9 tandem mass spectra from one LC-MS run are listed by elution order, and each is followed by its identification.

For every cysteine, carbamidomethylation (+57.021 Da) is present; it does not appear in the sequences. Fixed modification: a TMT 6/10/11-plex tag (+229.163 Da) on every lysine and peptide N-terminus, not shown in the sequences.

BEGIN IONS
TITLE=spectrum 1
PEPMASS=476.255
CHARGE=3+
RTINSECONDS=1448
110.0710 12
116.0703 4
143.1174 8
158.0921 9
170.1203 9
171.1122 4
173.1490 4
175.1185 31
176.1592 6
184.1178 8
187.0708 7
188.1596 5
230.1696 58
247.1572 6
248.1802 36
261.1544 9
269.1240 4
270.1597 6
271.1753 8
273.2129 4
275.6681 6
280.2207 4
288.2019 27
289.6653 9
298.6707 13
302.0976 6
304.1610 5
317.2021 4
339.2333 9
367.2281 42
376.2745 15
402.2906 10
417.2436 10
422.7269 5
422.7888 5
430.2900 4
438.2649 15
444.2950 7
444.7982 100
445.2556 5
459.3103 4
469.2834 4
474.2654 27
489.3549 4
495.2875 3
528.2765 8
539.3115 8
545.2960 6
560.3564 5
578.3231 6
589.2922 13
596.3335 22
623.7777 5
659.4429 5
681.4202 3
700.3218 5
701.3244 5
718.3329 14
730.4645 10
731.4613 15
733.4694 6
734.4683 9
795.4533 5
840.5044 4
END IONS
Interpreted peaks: 230.1696: intact tag; 367.2281: b1; 175.1185: y1; 474.2654: y4; 288.2019: y2; 596.3335: b4; 438.2649: b2; 718.3329: y6; 298.6707: b4^2; 589.2922: y5; 110.0710: immonium H; 417.2436: y3; 339.2333: a1; 261.1544: b3-H2O^2; 289.6653: b4-H2O^2; 158.0921: y1-NH3; 539.3115: b3; 271.1753: y2-NH3; 184.1178: b1^2; 143.1174: int(GI-CO); 187.0708: int(GE); 302.0976: int(EDG); 578.3231: b4-H2O; 270.1597: b3^2; 700.3218: y6-H2O; 171.1122: int(GI)
Putative peptide: HATGIEDGELR - 99%
Order not fixed by the main ion series: none

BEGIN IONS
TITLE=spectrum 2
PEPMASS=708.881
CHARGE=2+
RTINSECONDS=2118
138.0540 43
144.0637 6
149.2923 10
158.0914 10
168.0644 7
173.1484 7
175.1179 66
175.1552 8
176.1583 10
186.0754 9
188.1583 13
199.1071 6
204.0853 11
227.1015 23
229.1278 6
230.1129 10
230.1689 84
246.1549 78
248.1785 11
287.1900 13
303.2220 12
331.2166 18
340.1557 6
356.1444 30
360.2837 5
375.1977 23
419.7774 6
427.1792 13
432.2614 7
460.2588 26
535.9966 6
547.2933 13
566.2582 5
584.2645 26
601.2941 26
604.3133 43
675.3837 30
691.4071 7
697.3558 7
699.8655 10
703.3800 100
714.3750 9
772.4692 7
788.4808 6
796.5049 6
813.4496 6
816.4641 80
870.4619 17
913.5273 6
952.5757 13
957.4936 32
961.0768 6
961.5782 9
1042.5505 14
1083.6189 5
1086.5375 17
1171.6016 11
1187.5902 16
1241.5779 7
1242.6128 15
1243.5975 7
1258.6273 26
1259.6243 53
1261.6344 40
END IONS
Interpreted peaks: 703.3800: b5; 230.1689: intact tag; 816.4641: b6; 246.1549: y2; 175.1179: y1; 604.3133: b4; 957.4936: y9; 675.3837: a5; 356.1444: int(PEE); 584.2645: y5-NH3; 601.2941: y5; 460.2588: b2; 375.1977: y3; 227.1015: int(PE); 331.2166: b1; 870.4619: y8; 1086.5375: y10; 1042.5505: b8; 547.2933: b3; 427.1792: int(PEEA); 303.2220: a1; 1171.6016: b9; 158.0914: y1-NH3; 699.8655: parent-H2O^2; 714.3750: y6; 432.2614: a2; 697.3558: y6-NH3; 199.1071: int(PE-CO); 813.4496: y7; 229.1278: y2-NH3; 913.5273: b7
Putative peptide: TESGVLPEEAR - 99%
Order not fixed by the main ion series: none

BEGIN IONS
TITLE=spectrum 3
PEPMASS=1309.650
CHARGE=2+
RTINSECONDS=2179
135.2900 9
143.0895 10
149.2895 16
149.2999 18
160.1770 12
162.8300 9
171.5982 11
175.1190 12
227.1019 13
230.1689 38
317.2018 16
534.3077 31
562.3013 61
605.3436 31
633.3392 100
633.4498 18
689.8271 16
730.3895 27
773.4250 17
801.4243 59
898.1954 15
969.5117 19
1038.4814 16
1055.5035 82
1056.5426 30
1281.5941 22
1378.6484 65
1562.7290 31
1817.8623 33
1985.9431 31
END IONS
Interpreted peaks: 633.3392: b5; 1055.5035: y11; 1378.6484: y14; 562.3013: b4; 801.4243: b7; 230.1689: intact tag; 1817.8623: y19; 1985.9431: y21; 1562.7290: y16; 605.3436: a5; 534.3077: a4; 1056.5426: b10; 730.3895: b6; 1281.5941: y13; 969.5117: b9; 773.4250: a7; 1038.4814: y11-NH3; 689.8271: y14^2; 317.2018: b1; 227.1019: int(PE); 175.1190: y1
Putative peptide: SSGTAPAPASPSPPEPGPGGEAESVR - 90%
Order not fixed by the main ion series: S2-T4, P8-A9, P11-S12, P14-E15, P16-V25

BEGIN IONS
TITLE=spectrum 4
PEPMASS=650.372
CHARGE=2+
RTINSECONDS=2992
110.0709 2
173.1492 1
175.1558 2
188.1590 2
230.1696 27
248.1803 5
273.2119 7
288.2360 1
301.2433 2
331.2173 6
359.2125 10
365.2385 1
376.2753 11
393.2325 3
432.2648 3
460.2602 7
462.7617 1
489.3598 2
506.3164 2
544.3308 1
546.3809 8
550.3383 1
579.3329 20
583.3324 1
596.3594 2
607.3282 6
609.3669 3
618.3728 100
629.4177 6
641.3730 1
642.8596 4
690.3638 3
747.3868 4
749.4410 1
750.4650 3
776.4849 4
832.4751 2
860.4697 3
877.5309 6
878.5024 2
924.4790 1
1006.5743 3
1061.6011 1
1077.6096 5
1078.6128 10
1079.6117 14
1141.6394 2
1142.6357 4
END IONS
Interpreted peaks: 618.3728: parent-CH4SO^2; 230.1696: intact tag; 579.3329: a3; 376.2753: y1; 359.2125: b1; 546.3809: y3; 460.2602: b2; 629.4177: y4-CH4SO; 877.5309: y6-CH4SO; 331.2173: a1; 607.3282: b3; 776.4849: y5-CH4SO; 747.3868: b5-CH4SO; 690.3638: b4-CH4SO; 860.4697: b6-CH4SO; 432.2648: a2; 489.3598: y2; 641.3730: parent-H2O^2
Putative peptide: ETFM[Oxidation]GLK - 99%
Order not fixed by the main ion series: none

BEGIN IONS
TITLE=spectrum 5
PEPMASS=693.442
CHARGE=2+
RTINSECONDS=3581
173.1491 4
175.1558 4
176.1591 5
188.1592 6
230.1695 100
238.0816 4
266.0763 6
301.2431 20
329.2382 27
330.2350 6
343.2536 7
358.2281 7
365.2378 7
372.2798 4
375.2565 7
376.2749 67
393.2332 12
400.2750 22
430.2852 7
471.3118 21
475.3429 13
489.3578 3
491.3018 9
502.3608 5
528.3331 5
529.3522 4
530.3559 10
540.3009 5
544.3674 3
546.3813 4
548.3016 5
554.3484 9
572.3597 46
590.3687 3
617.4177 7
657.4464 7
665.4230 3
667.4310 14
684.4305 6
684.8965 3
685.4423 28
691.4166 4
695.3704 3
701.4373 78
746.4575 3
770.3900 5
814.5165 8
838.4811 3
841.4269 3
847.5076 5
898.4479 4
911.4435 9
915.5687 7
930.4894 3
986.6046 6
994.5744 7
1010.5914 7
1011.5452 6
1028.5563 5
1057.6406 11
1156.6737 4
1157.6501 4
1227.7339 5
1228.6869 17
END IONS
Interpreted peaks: 230.1695: intact tag; 701.4373: y4; 376.2749: y1; 572.3597: b4; 685.4423: b5; 329.2382: b1; 400.2750: b2; 471.3118: b3; 301.2431: a1; 667.4310: b5-H2O; 1057.6406: y8; 554.3484: b4-H2O; 491.3018: y2; 814.5165: y5; 657.4464: a5; 915.5687: y6; 986.6046: y7; 684.4305: parent-H2O^2; 372.2798: a2; 544.3674: a4
Putative peptide: VAATIPLDK - 99%
Order not fixed by the main ion series: P6-L7

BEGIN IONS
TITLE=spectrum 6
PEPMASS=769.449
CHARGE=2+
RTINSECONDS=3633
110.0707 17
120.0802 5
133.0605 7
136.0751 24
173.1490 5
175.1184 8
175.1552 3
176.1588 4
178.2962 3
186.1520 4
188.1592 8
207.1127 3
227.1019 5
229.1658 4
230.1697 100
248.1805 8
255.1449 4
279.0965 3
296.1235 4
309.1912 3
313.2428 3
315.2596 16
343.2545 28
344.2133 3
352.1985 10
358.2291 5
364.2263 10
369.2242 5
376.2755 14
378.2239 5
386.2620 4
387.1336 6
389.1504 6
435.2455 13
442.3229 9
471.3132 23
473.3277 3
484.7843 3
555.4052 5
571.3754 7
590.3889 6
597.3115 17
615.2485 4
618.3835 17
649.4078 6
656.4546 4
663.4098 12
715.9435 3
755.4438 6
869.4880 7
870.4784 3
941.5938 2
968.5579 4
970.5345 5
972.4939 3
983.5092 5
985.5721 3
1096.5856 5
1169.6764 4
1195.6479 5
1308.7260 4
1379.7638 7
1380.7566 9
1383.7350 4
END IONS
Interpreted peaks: 230.1697: intact tag; 343.2545: b1; 597.3115: y6; 315.2596: a1; 352.1985: y3-NH3; 442.3229: b2; 175.1184: y1; 369.2242: y3; 555.4052: b3; 1195.6479: y12; 1096.5856: y11; 255.1449: y2-NH3; 1169.6764: b10; 656.4546: b4; 941.5938: b7
Putative peptide: LVLTAVDGGNPPR - 99%
Order not fixed by the main ion series: A5-D7, G8-N10

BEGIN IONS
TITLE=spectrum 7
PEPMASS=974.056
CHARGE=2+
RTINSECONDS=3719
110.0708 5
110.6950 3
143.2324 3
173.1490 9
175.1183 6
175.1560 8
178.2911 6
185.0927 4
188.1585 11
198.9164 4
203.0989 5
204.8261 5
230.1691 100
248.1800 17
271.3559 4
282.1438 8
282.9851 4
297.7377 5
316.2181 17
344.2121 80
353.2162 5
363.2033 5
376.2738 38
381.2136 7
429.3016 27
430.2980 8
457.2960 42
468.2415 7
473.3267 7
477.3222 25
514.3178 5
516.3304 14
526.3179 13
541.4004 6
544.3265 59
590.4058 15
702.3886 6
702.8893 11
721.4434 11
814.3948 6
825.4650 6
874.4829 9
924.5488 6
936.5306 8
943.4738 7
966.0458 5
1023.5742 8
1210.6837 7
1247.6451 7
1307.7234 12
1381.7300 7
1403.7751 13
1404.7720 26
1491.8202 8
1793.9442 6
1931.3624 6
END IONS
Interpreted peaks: 230.1691: intact tag; 344.2121: b1; 544.3265: b3; 457.2960: b2; 376.2738: y1; 429.3016: a2; 477.3222: y2; 316.2181: a1; 590.4058: y3; 516.3304: a3; 526.3179: b3-H2O; 1403.7751: y11; 721.4434: y4; 936.5306: y6; 282.1438: int(SPP); 1023.5742: y7; 381.2136: int(PPSV); 468.2415: int(PPSVS); 825.4650: b6; 702.3886: y11^2; 185.0927: int(SP)
Putative peptide: NLSPPSVSSQMITK - 99%
Order not fixed by the main ion series: P4-S6, S9-Q10

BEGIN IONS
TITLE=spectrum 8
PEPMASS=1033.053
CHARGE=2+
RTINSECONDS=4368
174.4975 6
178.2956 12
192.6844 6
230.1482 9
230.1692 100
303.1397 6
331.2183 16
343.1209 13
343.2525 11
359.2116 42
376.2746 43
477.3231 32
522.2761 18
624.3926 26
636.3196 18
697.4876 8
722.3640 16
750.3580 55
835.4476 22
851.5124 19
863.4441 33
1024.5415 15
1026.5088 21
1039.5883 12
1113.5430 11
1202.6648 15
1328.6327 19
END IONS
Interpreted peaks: 230.1692: intact tag; 750.3580: b4; 376.2746: y1; 359.2116: b1; 863.4441: b5; 477.3231: y2; 624.3926: y3; 835.4476: a5; 1026.5088: b6; 1328.6327: b9; 851.5124: y5; 636.3196: b3; 522.2761: b2; 722.3640: a4; 331.2183: a1; 1024.5415: parent-NH3^2; 1202.6648: y8; 1039.5883: y7; 1113.5430: b7
Putative peptide: EYNNIYSTNIFTK - 99%
Order not fixed by the main ion series: none

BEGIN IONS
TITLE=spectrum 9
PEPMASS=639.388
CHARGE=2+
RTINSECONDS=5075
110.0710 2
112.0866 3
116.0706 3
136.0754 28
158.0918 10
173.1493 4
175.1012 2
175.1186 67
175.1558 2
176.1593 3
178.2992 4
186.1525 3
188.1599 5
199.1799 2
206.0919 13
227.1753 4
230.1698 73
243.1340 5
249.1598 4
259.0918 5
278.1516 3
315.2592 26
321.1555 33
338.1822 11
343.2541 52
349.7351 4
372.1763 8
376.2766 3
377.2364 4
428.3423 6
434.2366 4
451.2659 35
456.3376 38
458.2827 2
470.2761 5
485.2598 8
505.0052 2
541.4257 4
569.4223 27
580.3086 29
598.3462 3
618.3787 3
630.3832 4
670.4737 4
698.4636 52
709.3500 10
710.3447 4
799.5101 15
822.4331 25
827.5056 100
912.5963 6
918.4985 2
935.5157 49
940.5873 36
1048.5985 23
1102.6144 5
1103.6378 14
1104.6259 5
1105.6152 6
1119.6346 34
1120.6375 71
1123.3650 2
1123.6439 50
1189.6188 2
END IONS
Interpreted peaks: 827.5056: b5; 230.1698: intact tag; 175.1186: y1; 698.4636: b4; 343.2541: b1; 935.5157: y7; 456.3376: b2; 940.5873: b6; 451.2659: y3; 321.1555: y2-NH3; 580.3086: y4; 136.0754: immonium Y; 569.4223: b3; 315.2592: a1; 822.4331: y6; 799.5101: a5; 338.1822: y2; 158.0918: y1-NH3; 709.3500: y5; 485.2598: int(LLEE); 372.1763: int(LEE); 912.5963: a6; 428.3423: a2; 259.0918: int(EE); 243.1340: int(LE); 670.4737: a4; 630.3832: parent-H2O^2; 227.1753: int(LL); 541.4257: a3; 434.2366: y3-NH3; 112.0866: immonium R-NH3; 199.1799: int(LL-CO); 918.4985: y7-NH3
Putative peptide: LLLEEIYR - 99%
Order not fixed by the main ion series: none

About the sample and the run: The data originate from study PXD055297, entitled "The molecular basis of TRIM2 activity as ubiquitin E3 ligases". Organisms in this study: Homo sapiens and Mus musculus. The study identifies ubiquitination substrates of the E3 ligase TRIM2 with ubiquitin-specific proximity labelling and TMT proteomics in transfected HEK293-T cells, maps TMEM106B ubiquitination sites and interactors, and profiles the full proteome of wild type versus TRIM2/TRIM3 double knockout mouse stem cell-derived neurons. The sample: method: TMT isobaric labelling, high pH reversed-phase fractionation, nanoLC-MS/MS DDA; fraction: fraction 3. The proteins were cleaved with trypsin. Fragmentation by HCD.